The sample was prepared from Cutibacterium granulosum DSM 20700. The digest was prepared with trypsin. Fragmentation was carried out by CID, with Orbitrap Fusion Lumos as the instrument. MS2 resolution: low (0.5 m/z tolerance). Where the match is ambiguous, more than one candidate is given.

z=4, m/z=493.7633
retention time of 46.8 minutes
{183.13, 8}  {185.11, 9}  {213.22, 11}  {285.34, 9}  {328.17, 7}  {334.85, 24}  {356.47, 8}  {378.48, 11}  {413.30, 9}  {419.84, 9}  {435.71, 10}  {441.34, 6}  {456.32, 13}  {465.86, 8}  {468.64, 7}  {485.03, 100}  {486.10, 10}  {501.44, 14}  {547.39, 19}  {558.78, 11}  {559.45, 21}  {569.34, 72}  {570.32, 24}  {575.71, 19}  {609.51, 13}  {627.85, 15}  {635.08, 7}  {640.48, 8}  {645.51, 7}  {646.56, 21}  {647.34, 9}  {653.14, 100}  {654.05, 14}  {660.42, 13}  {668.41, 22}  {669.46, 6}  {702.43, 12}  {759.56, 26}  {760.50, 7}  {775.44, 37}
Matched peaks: 559.45 y5, 465.86 y8²⁺ +FSH, 501.44 y9²⁺ +A, 558.78 y10²⁺ +D, 609.51 y11²⁺ +T, 653.14 y12²⁺ +S, 435.71 y12³⁺, 702.43 y13²⁺ +V, 468.64 y13³⁺, 456.32 b4, 569.34 b5 +L, 285.34 b5²⁺, 668.41 b6 +V, 378.48 b7²⁺ +S, 640.48 a6, 334.85 b6²⁺ or y9³⁺, 570.32 b5 M+1, 669.46 b6 M+1
Assignment: RVEALVSTDAFSHLAAER
Match probability: 90%
Modified residues: none; Calculated mass: 1971.0174 Da; Matched intensity: 51%; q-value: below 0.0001; Source protein: Alanine--tRNA ligase (alaS, U1F2J0); Measured neutral mass: 1971.024 Da; Order taken from the database: R1-A4, F11-H13, L14-R18